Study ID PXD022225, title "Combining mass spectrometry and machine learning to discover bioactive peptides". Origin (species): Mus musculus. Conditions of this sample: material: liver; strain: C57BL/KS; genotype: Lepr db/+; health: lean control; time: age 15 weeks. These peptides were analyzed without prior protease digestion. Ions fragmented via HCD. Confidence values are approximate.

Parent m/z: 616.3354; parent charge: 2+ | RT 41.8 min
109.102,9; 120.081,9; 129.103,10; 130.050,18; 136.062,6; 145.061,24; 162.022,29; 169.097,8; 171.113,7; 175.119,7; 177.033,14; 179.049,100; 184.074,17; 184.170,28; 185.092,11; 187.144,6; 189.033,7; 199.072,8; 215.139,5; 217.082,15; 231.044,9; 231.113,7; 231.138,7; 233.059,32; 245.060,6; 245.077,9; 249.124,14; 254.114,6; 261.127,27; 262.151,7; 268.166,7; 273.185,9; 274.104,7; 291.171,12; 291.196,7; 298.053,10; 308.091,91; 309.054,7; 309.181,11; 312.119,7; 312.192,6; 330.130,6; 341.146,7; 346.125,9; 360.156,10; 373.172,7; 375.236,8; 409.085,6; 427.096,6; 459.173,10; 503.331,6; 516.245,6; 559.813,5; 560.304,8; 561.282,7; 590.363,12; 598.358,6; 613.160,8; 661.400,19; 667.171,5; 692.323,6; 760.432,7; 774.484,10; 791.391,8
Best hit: (+42.01)-AASSLEQKLSR, fairly confident
Precursor error: -0.5 ppm | Explained intensity: 8% | Bonds covered: 7 of 10 | Organism: Mus musculus | Residues whose order the peaks leave open: S3-L5, E6-Q7
Marked peaks: 175.119 = y1, 185.092 = b2, 254.114 = b3-H2O, 262.151 = y2, 341.146 = b4-H2O, 375.236 = y3, 503.331 = y4, 559.813 = y10^2, 760.432 = y6